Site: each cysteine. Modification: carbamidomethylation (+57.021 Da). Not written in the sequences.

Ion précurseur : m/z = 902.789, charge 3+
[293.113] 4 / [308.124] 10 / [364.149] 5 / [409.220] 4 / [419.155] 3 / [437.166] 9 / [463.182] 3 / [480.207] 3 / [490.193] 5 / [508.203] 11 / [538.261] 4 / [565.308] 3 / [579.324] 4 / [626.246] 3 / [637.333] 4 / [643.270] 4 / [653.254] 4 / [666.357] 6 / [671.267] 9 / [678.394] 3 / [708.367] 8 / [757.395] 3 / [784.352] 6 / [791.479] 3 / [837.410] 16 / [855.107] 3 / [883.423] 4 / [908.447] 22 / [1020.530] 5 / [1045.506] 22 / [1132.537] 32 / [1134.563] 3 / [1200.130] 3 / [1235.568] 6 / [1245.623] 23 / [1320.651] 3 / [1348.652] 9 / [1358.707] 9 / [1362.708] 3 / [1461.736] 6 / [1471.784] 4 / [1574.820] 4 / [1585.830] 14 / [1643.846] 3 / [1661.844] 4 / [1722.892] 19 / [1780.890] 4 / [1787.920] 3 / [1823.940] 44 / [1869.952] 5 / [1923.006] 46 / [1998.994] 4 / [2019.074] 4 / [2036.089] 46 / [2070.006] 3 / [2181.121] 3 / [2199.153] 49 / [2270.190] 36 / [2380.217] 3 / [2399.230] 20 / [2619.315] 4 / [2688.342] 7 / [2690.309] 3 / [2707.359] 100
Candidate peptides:
- SGYEAYLVTHNLLISHAEAVEAYR	99%
Modifications: none; Chemical formula: C122H184N32O38; Theoretical neutral mass: 2705.3449 Da; Share of listed intensity explained: 77%; Bonds covered: 20 of 23; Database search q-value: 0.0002; Measured neutral mass: 2705.345 Da; Stretches of unproven order: G2-Y3, A22-R24
Assigned peaks:
[293.113] 4 (internal YE) / [308.124] 10 (b(3)) / [364.149] 5 (internal YEA) / [409.220] 4 (y(3)) / [419.155] 3 (b(4)-H2O) / [437.166] 9 (b(4)) / [463.182] 3 (?) / [480.207] 3 (a(5)) / [490.193] 5 (b(5)-H2O) / [508.203] 11 (b(5)) / [538.261] 4 (y(4)) / [565.308] 3 (?) / [579.324] 4 (?) / [626.246] 3 (?) / [637.333] 4 (y(5)) / [643.270] 4 (a(6)) / [653.254] 4 (b(6)-H2O) / [666.357] 6 (?) / [671.267] 9 (b(6)) / [678.394] 3 (?) / [708.367] 8 (y(6)) / [757.395] 3 (?) / [784.352] 6 (b(7)) / [791.479] 3 (?) / [837.410] 16 (y(7)) / [855.107] 3 (?) / [883.423] 4 (b(8)) / [908.447] 22 (y(8)) / [1020.530] 5 (?) / [1045.506] 22 (y(9)) / [1132.537] 32 (y(10)) / [1134.563] 3 (?) / [1200.130] 3 (y(21)++) / [1235.568] 6 (b(11)) / [1245.623] 23 (y(11)) / [1320.651] 3 (a(12)) / [1348.652] 9 (b(12)) / [1358.707] 9 (y(12)) / [1362.708] 3 (?) / [1461.736] 6 (b(13)) / [1471.784] 4 (y(13)) / [1574.820] 4 (b(14)) / [1585.830] 14 (y(14)) / [1643.846] 3 (b(15)-H2O) / [1661.844] 4 (b(15)) / [1722.892] 19 (y(15)) / [1780.890] 4 (b(16)-H2O) / [1787.920] 3 (?) / [1823.940] 44 (y(16)) / [1869.952] 5 (b(17)) / [1923.006] 46 (y(17)) / [1998.994] 4 (b(18)) / [2019.074] 4 (y(18)-NH3) / [2036.089] 46 (y(18)) / [2070.006] 3 (?) / [2181.121] 3 (?) / [2199.153] 49 (y(19)) / [2270.190] 36 (y(20)) / [2380.217] 3 (?) / [2399.230] 20 (y(21)) / [2619.315] 4 (y(23)) / [2688.342] 7 (?) / [2690.309] 3 (?) / [2707.359] 100 (?)

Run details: The sample was obtained from Arabidopsis thaliana. Recorded for this sample: strain: Col-0; material: root; treatment: biotin 150 µM, 1 h; extract: streptavidin pull-down of biotinylated proteins. Protease for the digest: trypsin. Data were collected on Q Exactive HF. Multiply charged fragments may be listed at their singly charged m/z, since the data were charge-deconvoluted.